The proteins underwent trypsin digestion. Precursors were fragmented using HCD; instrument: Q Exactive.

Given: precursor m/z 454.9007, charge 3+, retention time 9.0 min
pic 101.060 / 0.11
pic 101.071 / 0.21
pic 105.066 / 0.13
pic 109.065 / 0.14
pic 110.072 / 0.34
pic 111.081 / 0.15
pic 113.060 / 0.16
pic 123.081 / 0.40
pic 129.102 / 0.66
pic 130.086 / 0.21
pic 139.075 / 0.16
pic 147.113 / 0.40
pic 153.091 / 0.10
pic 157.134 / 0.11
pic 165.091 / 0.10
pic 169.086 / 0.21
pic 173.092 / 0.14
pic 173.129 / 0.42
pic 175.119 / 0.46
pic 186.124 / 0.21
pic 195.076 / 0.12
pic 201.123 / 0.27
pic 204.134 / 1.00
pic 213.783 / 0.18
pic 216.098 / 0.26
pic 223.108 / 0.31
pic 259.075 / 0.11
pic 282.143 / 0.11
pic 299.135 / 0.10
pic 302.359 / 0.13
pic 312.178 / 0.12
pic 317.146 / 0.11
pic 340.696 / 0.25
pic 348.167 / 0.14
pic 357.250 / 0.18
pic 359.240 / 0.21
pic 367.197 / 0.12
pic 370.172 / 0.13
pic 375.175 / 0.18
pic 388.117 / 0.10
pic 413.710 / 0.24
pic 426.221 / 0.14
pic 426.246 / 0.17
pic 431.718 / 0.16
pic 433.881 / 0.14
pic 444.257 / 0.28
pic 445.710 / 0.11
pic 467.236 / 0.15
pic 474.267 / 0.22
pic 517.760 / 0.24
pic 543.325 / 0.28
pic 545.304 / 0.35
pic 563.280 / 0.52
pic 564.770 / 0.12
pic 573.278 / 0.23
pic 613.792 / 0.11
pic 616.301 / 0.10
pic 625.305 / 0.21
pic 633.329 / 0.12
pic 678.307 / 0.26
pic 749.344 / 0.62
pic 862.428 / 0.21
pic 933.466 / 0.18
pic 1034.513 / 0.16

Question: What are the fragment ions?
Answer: 175.12 y1; 312.18 y2; 426.22 y3; 563.28 y4; 282.14 y4²⁺; 678.31 y5; 749.34 y6; 375.18 y6²⁺; 862.43 y7; 431.72 y7²⁺; 933.47 y8; 467.24 y8²⁺; 1034.51 y9; 517.76 y9²⁺; 625.31 y11²⁺; 201.12 b2; 573.28 y10-NH3²⁺; 616.30 y11-H2O²⁺; 173.13 a2; 299.14 internal-SQT-H2O; 317.15 internal-SQT; 101.07 imm. Q; 110.07 imm. H

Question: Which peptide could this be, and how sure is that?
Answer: {"LSQTAIADHNHR": 0.99}